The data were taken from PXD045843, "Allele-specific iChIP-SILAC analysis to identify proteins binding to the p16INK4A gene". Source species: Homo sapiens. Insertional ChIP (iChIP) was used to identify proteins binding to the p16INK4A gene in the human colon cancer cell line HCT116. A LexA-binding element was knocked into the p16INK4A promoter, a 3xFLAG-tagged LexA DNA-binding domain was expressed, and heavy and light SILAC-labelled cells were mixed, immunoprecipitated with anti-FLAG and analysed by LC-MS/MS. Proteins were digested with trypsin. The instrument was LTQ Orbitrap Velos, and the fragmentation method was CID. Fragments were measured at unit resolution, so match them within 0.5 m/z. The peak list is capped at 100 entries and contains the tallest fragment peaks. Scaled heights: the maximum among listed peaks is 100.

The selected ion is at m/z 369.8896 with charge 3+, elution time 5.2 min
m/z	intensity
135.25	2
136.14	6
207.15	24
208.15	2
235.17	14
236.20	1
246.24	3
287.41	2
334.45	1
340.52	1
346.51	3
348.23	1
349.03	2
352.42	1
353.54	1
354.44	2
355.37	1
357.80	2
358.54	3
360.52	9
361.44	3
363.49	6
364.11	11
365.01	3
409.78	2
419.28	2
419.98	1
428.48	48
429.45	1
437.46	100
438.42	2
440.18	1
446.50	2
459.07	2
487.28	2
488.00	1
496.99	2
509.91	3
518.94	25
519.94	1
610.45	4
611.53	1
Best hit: AYEK(+6)PPEK(+6)K(+6)
Reliability: 95%
Modified residues: a heavy SILAC label on K4, a heavy SILAC label on K8 and a heavy SILAC label on K9 | Calculated mass: 1106.6470 Da | Mass error: -0.0 ppm | Intensity explained: 71% | Taxon: Homo sapiens | Observed mass: 1106.647 Da
Fragment assignments: y5 at 610.45; y7^2 at 437.46; y8^2 at 518.94; b2 at 235.17; y7-H2O^2 at 428.48; y8-H2O^2 at 509.91; a2 at 207.15; y5 iso1 at 611.53